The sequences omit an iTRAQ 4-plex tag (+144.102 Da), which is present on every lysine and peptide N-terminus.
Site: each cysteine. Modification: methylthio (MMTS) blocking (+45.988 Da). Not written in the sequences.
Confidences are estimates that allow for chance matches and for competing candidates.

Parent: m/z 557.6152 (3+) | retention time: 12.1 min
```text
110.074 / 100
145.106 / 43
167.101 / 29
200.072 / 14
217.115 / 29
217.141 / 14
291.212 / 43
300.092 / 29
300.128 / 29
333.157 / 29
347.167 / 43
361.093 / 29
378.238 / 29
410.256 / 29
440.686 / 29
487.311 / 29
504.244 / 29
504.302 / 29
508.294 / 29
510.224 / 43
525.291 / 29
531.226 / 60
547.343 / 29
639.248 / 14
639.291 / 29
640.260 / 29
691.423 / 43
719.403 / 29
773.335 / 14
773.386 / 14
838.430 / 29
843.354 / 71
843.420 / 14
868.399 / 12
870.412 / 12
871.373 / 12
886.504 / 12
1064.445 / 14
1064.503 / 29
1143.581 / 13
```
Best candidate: SDYEFGHTLDAK [strong]
Formula: C69[13C]6H111N17[15N]2O24
Calculated monoisotopic mass: 1669.8191 Da
Precursor mass error: +2.8 ppm
Explained intensity: 34%
Bonds covered: 5 of 11
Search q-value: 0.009
Protein match: Protein disulfide-isomerase (COLO4_24706, A0A1R3I7N6)
Location: 188-199
Species: Corchorus olitorius
Neutral mass: 1669.824 Da
Residues the ladder does not order: S1-D2, E4-G6, T8-A11
Assignments: {"immonium H": 110.074, "intact tag": 145.106, "y1": 291.212, "b2": 347.167, "b3": 510.224, "y5": 691.423, "b6": 843.354, "y9-H2O": 1143.581}

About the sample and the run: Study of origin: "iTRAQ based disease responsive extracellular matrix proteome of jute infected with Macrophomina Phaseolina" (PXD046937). The biological source of the sample is Corchorus olitorius. Conditions of this sample: run type: fraction series; material: seedling extracellular matrix; extract: CaCl2-extracted cell wall proteins; itraq mix: uninfected control (114), Macrophomina phaseolina infected 24 h (115), 48 h (116), 96 h (117); fraction: SCX fraction 2. Digestion protease: trypsin. Mass spectrometer: TripleTOF 6600.